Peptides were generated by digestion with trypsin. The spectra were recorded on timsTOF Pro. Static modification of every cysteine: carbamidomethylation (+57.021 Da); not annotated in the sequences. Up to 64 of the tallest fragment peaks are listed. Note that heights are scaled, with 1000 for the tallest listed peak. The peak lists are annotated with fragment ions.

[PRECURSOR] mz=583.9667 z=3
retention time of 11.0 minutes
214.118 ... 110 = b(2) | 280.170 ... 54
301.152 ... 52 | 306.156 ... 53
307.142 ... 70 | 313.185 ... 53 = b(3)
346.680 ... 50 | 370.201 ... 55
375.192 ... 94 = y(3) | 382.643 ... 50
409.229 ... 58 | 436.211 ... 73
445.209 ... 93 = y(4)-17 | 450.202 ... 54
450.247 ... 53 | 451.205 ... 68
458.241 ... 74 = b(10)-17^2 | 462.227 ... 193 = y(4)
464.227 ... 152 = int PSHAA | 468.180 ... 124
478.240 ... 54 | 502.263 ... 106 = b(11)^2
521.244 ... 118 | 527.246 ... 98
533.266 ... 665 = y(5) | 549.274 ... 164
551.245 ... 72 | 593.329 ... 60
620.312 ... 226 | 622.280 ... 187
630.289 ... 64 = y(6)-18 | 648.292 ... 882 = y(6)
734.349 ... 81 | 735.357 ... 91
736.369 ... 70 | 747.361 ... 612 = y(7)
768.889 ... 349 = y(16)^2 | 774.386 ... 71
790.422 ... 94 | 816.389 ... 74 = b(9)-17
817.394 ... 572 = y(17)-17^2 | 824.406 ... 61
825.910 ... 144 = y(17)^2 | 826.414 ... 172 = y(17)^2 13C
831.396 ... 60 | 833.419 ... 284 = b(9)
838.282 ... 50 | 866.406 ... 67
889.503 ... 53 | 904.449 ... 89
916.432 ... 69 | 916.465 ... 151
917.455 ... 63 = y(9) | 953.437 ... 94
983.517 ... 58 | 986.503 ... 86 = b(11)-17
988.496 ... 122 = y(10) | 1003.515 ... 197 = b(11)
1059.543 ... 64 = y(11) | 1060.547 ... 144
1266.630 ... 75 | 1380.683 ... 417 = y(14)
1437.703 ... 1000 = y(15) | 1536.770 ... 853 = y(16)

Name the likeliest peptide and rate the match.
VNVGPSHAAVAVDASEAR
Assignment confidence: 99%
Not ruled out: nothing close

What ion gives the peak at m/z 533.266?
That peak, m/z 533.266, is y(5): the last 5 residues (ASEAR), charge 1+.

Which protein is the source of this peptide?
Manganese transporter SMF1 (SMF1, P38925), residues 2 to 19.